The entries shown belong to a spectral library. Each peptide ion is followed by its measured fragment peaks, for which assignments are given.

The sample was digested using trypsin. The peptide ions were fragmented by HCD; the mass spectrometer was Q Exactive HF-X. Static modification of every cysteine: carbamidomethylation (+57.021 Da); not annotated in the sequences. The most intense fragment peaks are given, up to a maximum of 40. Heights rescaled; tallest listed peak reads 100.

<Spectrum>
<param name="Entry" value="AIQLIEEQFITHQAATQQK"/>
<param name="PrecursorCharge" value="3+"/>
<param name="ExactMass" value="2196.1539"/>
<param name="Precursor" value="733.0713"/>
<mzs>101.0728 102.0569 120.0827 129.1042 147.1149 157.1358 173.0947 183.0789 185.1311 201.0900 204.1369 228.1375 242.1536 243.1369 268.1693 275.1752 296.1647 313.1912 314.1713 425.2076 426.2777 496.2468 519.3035 665.6927 741.8958 750.4111 765.3964 806.9534 829.9219 842.4720 877.9875 878.4712 879.4520 886.4646 911.4838 942.5129 943.0099 999.0374 1012.5325 1044.5533</mzs>
<intensities>55.6 25.6 39.4 70.3 32.4 94.8 37.7 20.7 48.9 83.1 28.7 29.7 41.1 45.9 25.8 42.4 32.1 100.0 29.0 21.6 30.5 23.1 22.4 24.6 20.6 20.7 25.2 29.5 52.9 45.1 49.4 59.1 31.2 47.7 21.4 47.7 68.9 23.8 33.1 78.3</intensities>
<ann>"immonium Q" "immonium E" "immonium F" "y1-H2O" "y1" "a2" "AT internal" "" "b2" "" "" "" "IQ internal" "IE internal" "" "y2" "b3-NH3" "b3" "" "" "b4" "" "" "" "" "" "y13++" "" "y14++" "" "" "" "" "y15++" "y8" "" "y16++" "" "y9" ""</ann>
</Spectrum>
Assignment confidence: 99%

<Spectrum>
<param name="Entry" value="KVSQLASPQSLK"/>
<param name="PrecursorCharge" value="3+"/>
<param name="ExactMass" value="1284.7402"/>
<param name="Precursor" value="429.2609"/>
<mzs>101.0729 110.0732 129.1043 136.0778 147.1151 157.1359 173.1310 175.1216 185.1313 189.0898 200.1423 201.1264 217.0857 226.1218 267.1195 273.1396 286.6783 301.1335 340.1436 347.2339 358.1557 360.2047 401.1958 426.2414 443.2684 489.2489 539.3133 556.3539 560.2867 572.3491 639.3554 640.3579 659.3820 673.3727 700.2888 730.4254 743.3680 744.4064 786.4100 858.3933</mzs>
<intensities>16.5 41.8 100.0 65.7 27.0 55.3 25.6 41.3 69.4 38.9 21.3 16.2 23.9 16.9 21.3 14.9 25.3 25.4 22.7 21.8 28.2 15.9 19.9 31.8 47.7 34.7 21.9 42.2 64.1 59.2 17.3 52.3 51.5 71.7 33.5 17.8 32.2 45.7 22.4 15.7</intensities>
<ann>"immonium Q" "" "y1-H2O" "" "y1" "" "" "" "" "" "" "" "" "" "" "" "y5++" "" "" "y3" "" "" "" "b4-NH3" "b4" "" "" "b5" "" "y5" "" "" "y6" "" "" "y7" "" "" "" ""</ann>
</Spectrum>
Assignment confidence: 99%

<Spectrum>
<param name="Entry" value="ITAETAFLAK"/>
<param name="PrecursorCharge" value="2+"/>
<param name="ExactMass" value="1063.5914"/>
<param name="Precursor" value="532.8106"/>
<mzs>102.0568 120.0827 129.1042 136.0776 140.0726 142.1247 145.0992 147.1149 173.0944 175.1219 185.0946 187.1468 197.1313 201.0898 203.1055 213.0898 215.1422 218.1530 237.1381 238.1216 248.1641 266.1174 268.1688 276.1705 284.1272 302.1385 331.2390 413.1727 423.2417 478.3093 536.3264 635.3965 650.3969 736.4268 746.4312 764.4404 779.4417 835.4796 850.4784 951.5277</mzs>
<intensities>22.1 37.2 32.2 26.0 18.6 34.2 23.3 24.5 40.6 20.5 20.6 88.7 36.6 51.3 17.6 24.5 49.8 13.0 16.7 18.8 23.6 16.1 15.9 20.8 20.6 15.4 18.1 33.4 56.2 15.8 100.0 67.3 30.3 15.9 12.6 39.6 29.2 53.9 91.8 54.7</intensities>
<ann>"immonium E" "immonium F" "y1-H2O" "" "" "" "" "y1" "" "" "" "a2" "b2-H2O" "" "" "" "b2" "y2" "" "" "" "" "b3-H2O" "" "TAE-H2O internal" "TAE internal" "y3" "" "" "y4" "" "" "y6" "" "" "" "y7" "" "y8" "y9"</ann>
</Spectrum>
Assignment confidence: 99%